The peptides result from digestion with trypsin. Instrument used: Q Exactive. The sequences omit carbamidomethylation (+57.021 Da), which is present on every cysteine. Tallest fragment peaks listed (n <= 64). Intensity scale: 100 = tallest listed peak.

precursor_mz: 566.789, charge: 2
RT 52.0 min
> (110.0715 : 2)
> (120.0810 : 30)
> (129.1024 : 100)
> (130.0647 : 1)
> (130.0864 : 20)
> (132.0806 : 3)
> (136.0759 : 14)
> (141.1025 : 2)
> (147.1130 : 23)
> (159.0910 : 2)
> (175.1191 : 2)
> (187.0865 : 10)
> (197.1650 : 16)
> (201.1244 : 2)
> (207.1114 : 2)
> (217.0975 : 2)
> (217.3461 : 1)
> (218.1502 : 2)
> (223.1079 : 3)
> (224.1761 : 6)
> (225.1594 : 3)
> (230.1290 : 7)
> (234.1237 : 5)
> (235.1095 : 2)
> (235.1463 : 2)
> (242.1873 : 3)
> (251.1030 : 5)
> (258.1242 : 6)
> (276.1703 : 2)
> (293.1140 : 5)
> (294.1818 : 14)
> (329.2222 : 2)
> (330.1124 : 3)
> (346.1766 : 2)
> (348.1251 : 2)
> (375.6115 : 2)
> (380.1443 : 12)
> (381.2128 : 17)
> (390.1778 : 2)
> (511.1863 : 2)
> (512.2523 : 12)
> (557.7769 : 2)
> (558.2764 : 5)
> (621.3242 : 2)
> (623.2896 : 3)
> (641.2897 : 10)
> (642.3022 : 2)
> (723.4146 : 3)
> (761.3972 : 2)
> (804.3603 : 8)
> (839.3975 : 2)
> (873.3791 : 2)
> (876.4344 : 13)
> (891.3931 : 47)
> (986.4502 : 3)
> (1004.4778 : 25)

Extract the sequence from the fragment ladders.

With m/z 566.789 and charge 2+, the precursor has a neutral mass of 1131.563 Da.

The y series goes from the C-terminus, and its starting value is water plus a proton (19.018):
y1 147.1130: +128.0952 = K
y2 294.1818: +147.0688 = F
y3 381.2128: +87.0310 = S
y4 512.2523: +131.0395 = M
y6 804.3603: +292.1080 = perhaps E + Y (order unknown)
y7 891.3931: +87.0328 = S
y8 1004.4778: +113.0847 = L/I
Delta (MH+ - last y): 128.09 = K

b ladder from the N-terminus, baseline proton = 1.007:
b2 242.1873: +241.1800 = perhaps K + L/I (order unknown)
b3 329.2222: +87.0349 = S
b5 621.3242: +292.1020 = perhaps E + Y (order unknown)
b7 839.3975: +218.0733 = perhaps A + M(+15.99), or M + S (order unknown)
Step from the final b ion to the whole peptide (MH+ - H2O): 275.16 = perhaps F + K (order unknown)

Reading, N- to C-terminus: KLS(292.1020 Da)MSFK (unresolved stretches are given as masses). L is written for L/I.

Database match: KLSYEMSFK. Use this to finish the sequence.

YE accounts for the 292.1020 gap (calc. 292.106).
Whole peptide: calculated 1131.563 Da, measured 1131.563.

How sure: 99%
Fragment assignments: 120.0810 F immonium, 129.1024 y(1)-H2O, 130.0864 y(1)-NH3, 136.0759 Y immonium, 147.1130 y(1), 201.1244 internal LS, 207.1114 internal SF-CO, 217.0975 internal SF-H2O, 223.1079 internal SY-CO, 224.1761 b(2)-H2O, 225.1594 b(2)-NH3, 235.1095 internal SF, 242.1873 b(2), 251.1030 internal SY, 276.1703 y(2)-H2O, 293.1140 internal YE, 294.1818 y(2), 329.2222 b(3), 330.1124 internal EMS-H2O, 348.1251 internal EMS, 380.1443 internal SYE, 381.2128 y(3), 511.1863 internal SYEM, 512.2523 y(4), 558.2764 parent-NH3 2+, 621.3242 b(5), 623.2896 y(5)-H2O, 804.3603 y(6), 839.3975 b(7), 873.3791 y(7)-H2O, 891.3931 y(7), 1004.4778 y(8)